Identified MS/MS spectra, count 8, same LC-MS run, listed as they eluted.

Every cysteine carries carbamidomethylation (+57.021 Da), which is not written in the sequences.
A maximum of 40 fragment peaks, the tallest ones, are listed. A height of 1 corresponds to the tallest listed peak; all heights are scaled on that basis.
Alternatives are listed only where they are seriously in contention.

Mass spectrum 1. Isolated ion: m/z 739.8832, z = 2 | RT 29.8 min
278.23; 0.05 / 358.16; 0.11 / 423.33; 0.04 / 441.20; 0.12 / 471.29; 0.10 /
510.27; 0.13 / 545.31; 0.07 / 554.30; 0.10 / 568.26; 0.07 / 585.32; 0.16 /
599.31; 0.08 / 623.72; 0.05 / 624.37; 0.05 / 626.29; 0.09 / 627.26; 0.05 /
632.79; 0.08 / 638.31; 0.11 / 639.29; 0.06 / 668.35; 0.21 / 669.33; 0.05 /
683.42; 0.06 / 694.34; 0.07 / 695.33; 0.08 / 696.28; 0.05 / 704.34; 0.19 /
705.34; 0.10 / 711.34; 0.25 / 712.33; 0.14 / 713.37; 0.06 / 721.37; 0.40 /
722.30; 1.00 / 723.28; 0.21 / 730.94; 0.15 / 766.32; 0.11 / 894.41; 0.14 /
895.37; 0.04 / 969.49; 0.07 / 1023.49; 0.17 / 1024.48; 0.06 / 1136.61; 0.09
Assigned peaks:
423.33  y3
510.27  y4
638.31  y5
766.32  y6
894.41  y7
1023.49  y8
1136.61  y9
632.79  y10^2
683.42  y11^2
585.32  b5
713.37  b6
969.49  b8
568.26  b5-NH3
695.33  b6-H2O
730.94  p-H2O^2
639.29  y5 iso1
895.37  y7 iso1
1024.48  y8 iso1
Matches:
1) ITQLEQQQSFTR, probability 99%
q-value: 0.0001

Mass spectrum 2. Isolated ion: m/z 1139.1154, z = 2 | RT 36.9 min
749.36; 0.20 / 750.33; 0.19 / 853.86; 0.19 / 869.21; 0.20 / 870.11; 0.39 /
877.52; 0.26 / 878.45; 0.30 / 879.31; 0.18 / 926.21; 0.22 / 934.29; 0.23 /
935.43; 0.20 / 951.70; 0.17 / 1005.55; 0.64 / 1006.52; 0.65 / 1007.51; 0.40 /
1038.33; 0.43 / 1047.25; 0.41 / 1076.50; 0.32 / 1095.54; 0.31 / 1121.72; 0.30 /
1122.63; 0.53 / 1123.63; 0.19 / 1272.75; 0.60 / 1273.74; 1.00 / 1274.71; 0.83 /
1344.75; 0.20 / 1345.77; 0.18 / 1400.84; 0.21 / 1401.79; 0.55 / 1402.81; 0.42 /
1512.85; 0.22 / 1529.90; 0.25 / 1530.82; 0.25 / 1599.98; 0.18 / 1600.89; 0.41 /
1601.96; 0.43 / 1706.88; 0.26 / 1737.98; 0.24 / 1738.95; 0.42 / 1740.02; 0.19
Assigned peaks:
1272.75  y14
1400.84  y16
1599.98  y18
869.21  y19^2
749.36  b7
877.52  b8
934.29  b9
1005.55  b10
1344.75  b14-NH3
1345.77  b14-NH3 iso1
Matches:
1) ADQIIHAQGAPTGTTGAGATVVLK, probability 90%
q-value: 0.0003

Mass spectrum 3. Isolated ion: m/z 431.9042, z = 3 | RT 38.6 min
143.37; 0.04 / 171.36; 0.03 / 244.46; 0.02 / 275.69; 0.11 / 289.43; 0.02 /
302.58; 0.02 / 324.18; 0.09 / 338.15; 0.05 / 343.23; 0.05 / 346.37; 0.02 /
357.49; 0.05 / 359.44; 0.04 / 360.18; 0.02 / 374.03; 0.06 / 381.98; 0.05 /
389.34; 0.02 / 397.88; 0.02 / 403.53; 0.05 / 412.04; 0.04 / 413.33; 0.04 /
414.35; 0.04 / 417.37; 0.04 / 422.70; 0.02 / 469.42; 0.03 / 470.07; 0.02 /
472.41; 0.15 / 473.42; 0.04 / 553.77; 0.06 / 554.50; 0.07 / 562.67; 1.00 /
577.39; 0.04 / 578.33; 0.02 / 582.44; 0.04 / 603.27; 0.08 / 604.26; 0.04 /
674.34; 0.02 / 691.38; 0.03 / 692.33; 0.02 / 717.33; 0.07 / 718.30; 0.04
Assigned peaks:
472.41  y4
603.27  y5
717.33  y6
359.44  y6^2
562.67  y10^2
577.39  b6
289.43  b6^2
691.38  b7
346.37  b7^2
469.42  b9^2
473.42  y4 iso1
604.26  y5 iso1
718.30  y6 iso1
Matches:
1) GIGHVINMDLPK, probability 99%
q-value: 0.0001

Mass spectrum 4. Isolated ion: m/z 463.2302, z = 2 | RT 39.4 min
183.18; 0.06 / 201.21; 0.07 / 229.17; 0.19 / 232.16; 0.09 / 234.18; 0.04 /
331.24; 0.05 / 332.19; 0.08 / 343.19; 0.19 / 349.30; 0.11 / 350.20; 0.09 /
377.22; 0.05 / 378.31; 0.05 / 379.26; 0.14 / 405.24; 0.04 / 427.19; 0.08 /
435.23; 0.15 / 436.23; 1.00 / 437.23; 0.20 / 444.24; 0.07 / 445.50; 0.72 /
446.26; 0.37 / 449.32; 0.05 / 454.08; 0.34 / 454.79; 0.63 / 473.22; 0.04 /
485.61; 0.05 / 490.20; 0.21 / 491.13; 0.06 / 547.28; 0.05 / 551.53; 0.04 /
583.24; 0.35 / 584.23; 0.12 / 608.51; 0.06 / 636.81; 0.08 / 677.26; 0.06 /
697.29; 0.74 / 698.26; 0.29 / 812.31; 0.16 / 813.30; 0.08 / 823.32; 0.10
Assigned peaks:
232.16  y2
379.26  y3
436.23  y4
583.24  y5
697.29  y6
349.30  y6^2
812.31  y7
229.17  b2
343.19  b3
490.20  b4
547.28  b5
473.22  b4-NH3
677.26  b6-NH3
201.21  a2
454.08  p-H2O^2
437.23  y4 iso1
491.13  b4 iso1
584.23  y5 iso1
698.26  y6 iso1
813.30  y7 iso1
Matches:
1) LDNFGFGR, probability 99%
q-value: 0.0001

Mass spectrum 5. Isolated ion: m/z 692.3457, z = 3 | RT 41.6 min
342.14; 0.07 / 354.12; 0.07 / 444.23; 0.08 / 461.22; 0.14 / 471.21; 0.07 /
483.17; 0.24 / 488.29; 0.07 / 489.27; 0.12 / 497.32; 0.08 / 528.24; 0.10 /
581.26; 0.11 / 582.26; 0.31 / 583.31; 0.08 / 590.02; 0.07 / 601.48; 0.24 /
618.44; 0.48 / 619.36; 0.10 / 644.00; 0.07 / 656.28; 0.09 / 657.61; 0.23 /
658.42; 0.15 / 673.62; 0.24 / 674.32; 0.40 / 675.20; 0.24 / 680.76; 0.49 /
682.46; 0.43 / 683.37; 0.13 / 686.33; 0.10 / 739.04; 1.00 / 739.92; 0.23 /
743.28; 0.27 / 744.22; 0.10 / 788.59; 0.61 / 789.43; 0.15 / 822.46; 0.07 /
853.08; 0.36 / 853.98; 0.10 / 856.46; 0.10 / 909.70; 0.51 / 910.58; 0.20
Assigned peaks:
656.28  y5
743.28  y6
856.46  y7
497.32  y8^2
590.02  y10^2
618.44  y11^2
682.46  y12^2
739.04  y13^2
788.59  y14^2
853.08  y15^2
909.70  y16^2
354.12  b3-NH3
483.17  b4-NH3
582.26  b5-NH3
822.46  b7-H2O
601.48  b11-H2O^2
583.31  b5-NH3 iso1
744.22  y6 iso1
Matches:
1) QELEVIQGGQHISFTCTK, probability 99%
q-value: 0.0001

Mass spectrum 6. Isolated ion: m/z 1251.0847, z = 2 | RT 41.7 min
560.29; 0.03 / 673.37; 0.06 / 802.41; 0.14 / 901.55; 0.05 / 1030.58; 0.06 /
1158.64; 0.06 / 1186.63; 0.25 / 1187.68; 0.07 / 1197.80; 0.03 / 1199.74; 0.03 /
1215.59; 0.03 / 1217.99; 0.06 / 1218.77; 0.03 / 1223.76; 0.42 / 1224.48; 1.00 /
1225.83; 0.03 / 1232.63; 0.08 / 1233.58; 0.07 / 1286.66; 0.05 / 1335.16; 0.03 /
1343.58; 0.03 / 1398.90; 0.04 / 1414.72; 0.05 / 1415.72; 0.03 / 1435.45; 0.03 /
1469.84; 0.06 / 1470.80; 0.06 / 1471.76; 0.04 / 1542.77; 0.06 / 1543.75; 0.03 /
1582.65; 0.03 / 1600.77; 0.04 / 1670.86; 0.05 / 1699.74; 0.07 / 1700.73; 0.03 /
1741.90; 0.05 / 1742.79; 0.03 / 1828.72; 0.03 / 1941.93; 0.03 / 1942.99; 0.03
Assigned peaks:
560.29  y4
673.37  y5
802.41  y6
901.55  y7
1030.58  y8
1158.64  y9
1286.66  y10
1414.72  y11
1542.77  y12
1670.86  y13
1741.90  y14
1186.63  y19^2
1215.59  b10
1343.58  b11
1600.77  b13
1699.74  b14
1828.72  b15
1941.93  b16
1582.65  b13-H2O
1415.72  y11 iso1
1543.75  y12 iso1
1700.73  b14 iso1
1742.79  y14 iso1
1942.99  b16 iso1
Matches:
1) EMELEQAQQQQQEVELEQQR, probability 99%
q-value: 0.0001

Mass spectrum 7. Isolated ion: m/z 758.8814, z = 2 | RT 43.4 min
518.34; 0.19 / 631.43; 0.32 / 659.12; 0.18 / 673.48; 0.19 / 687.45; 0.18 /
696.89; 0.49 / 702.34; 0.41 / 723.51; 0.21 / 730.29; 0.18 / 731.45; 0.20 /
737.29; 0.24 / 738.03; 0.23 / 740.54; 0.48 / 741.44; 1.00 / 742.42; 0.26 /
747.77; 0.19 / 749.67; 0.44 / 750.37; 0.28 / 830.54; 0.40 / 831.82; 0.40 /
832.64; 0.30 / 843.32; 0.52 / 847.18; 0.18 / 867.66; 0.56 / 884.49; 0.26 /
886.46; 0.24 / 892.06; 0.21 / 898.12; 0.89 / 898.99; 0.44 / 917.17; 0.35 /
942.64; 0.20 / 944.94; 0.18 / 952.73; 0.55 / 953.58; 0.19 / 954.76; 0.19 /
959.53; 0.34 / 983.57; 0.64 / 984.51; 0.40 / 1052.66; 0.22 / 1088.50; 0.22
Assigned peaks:
518.34  y4
631.43  y5
702.34  y6
830.54  y8
959.53  y9
1088.50  y10
687.45  b6
886.46  b9
749.67  p-H2O^2
Matches:
1) VESLEEAGALEDVR, probability 90%
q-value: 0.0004

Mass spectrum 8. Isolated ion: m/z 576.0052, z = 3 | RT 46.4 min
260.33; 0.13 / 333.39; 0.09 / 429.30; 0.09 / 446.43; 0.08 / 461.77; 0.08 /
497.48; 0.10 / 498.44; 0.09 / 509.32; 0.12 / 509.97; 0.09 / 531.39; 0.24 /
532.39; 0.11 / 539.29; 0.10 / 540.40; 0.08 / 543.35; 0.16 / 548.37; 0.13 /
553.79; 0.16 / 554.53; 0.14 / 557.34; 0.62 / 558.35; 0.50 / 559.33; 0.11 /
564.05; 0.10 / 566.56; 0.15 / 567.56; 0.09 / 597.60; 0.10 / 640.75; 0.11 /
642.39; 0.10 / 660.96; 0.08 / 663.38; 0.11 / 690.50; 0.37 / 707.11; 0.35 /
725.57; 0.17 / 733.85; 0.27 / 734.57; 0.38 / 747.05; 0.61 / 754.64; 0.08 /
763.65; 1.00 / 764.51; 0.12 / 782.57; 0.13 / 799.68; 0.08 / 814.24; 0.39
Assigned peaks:
260.33  y2
642.39  y11^2
707.11  y12^2
763.65  y13^2
814.24  y14^2
733.85  b13^2
754.64  y13-H2O^2
Matches:
1) VTLEDVDKLKVPELK, probability 90%
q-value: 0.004

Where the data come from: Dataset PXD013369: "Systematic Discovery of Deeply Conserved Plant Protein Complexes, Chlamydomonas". Material from Chlamydomonas reinhardtii was analysed. Experimental condition: run type: fraction series; material: whole cells; fraction: 50. The proteins underwent trypsin digestion. Dissociation method: CID. The fragment scans are low resolution (about ±0.5 m/z).